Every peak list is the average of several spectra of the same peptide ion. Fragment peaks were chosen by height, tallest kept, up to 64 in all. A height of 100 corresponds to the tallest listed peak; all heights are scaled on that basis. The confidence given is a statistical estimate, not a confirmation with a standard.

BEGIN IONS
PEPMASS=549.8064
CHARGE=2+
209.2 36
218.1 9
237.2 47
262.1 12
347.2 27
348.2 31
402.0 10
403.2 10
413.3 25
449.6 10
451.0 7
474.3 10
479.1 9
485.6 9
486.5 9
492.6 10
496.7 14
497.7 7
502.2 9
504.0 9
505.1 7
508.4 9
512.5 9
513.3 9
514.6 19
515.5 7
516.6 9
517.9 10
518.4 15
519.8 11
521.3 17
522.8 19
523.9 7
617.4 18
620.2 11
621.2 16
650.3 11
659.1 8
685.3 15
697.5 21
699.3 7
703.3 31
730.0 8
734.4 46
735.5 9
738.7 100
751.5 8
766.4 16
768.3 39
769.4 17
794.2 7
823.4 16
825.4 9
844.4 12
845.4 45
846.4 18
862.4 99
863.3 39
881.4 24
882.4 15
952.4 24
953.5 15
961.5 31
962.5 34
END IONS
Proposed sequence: HVQNAFALAK
Assignment confidence: 99%
Cleavages seen: 7 of 9
Peak annotations:
- 218.1: y2
- 620.2: y6
- 734.4: y7
- 862.4: y8
- 961.5: y9
- 237.2: b2
- 479.1: b4
- 768.3: b7
- 881.4: b8
- 952.4: b9
- 845.4: y8-17
- 347.2: b3-18
- 348.2: b3-17
- 209.2: a2
- 735.5: y7 iso1
- 769.4: b7 iso1
- 846.4: y8-17 iso1
- 863.3: y8 iso1
- 882.4: b8 iso1
- 953.5: b9 iso1

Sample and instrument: Biological source: Schizosaccharomyces pombe. The fragmentation method was CID. Low-resolution MS/MS; allow 0.5 m/z on fragment masses.